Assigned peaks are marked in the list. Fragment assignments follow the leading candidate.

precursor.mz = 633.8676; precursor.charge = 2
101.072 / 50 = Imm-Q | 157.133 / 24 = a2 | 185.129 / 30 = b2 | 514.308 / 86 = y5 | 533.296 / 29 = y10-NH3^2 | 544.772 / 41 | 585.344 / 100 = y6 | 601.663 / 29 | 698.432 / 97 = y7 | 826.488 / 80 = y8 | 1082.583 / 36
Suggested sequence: LAQQQLAGGRPK
Conf.: 0.90
Chemical formula: C54H95N19O16
Bonds covered: 5 of 11
Protein: Uncharacterized protein (CHLRE_16g665200v5, A8JF88)
Protein positions: 284-295
Species: Chlamydomonas reinhardtii

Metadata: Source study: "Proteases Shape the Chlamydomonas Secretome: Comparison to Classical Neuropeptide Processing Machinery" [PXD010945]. Organism of origin: Chlamydomonas reinhardtii. Conditions of this sample: material: soluble secretome of mating gametes; extract: SDS-PAGE gel slice, tryptic digest. Protease used: trypsin. Note that the instrument was Orbitrap Fusion.